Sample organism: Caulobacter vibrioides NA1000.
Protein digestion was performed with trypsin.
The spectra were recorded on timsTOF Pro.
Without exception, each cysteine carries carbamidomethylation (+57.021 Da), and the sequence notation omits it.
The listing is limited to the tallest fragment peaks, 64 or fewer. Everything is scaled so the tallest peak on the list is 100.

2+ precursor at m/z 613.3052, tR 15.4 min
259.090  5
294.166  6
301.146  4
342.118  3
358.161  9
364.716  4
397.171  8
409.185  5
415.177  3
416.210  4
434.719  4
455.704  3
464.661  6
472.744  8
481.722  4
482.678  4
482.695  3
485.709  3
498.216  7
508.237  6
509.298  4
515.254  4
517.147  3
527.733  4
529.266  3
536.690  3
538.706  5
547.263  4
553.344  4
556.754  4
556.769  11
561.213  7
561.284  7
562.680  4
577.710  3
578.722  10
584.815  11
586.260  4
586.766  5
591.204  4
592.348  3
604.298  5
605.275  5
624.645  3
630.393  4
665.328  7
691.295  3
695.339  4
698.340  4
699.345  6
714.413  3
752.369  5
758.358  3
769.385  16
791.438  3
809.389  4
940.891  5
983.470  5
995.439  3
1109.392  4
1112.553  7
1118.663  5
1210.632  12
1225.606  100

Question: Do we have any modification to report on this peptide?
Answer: No modifications to list.

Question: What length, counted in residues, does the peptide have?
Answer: It has 11 residues.

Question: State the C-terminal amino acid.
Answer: The residue is lysine (K).

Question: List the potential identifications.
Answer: IEDVAHSTPEK - 0.99

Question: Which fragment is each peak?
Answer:
358.161 → b3
556.769 → y10++
561.284 → y5
604.298 → p-H2O++
665.328 → b6
698.340 → y6
752.369 → b7
769.385 → y7
983.470 → y9
1225.606 → p

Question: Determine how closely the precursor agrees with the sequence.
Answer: The deviation from the calculated m/z of 613.3066 is -2.3 ppm.

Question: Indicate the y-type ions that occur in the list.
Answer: y5, y6, y7, y9 and y10.